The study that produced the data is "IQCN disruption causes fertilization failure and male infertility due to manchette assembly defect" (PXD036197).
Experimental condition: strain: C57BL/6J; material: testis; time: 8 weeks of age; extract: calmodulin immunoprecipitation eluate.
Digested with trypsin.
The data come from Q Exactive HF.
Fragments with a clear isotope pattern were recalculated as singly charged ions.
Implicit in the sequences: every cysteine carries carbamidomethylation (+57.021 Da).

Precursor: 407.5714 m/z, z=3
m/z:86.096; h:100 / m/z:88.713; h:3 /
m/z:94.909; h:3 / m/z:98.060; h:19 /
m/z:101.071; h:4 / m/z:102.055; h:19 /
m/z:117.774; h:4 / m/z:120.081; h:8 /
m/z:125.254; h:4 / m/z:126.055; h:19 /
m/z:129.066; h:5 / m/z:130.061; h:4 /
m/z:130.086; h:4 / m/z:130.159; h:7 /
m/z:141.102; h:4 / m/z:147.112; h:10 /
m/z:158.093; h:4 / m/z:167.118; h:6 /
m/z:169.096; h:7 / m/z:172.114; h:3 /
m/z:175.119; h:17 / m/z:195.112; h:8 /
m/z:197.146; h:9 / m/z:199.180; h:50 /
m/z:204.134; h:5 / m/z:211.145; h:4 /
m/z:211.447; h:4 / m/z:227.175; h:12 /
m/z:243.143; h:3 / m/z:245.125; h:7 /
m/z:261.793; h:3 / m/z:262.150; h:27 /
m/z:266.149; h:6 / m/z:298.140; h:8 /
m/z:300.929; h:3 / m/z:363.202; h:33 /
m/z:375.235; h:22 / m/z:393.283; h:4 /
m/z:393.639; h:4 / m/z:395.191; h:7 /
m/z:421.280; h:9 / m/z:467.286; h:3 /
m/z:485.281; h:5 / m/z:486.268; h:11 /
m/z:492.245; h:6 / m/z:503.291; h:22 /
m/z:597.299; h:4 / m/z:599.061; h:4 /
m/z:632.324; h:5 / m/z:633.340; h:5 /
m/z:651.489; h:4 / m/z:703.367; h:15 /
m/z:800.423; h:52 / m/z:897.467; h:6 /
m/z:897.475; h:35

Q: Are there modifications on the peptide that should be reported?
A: None to report.

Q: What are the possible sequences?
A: ILPPPAEQLSR, 0.99

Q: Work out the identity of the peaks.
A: 86.096 -> immonium L/I, 101.071 -> immonium Q, 102.055 -> immonium E, 141.102 -> PA-CO internal, 158.093 -> y1-NH3, 167.118 -> PP-CO internal, 169.096 -> PA internal, 175.119 -> y1, 195.112 -> PP internal, 199.180 -> a2, 211.145 -> LP internal, 227.175 -> b2, 243.143 -> y4-H2O++, 245.125 -> y2-NH3, 262.150 -> y2, 266.149 -> PPA internal, 298.140 -> PAE internal, 363.202 -> PPPA internal, 375.235 -> y3, 393.283 -> a4, 395.191 -> PPAE internal, 421.280 -> b4, 485.281 -> y4-H2O, 486.268 -> y4-NH3, 492.245 -> PPPAE internal, 503.291 -> y4, 703.367 -> y6, 800.423 -> y7, 897.475 -> y8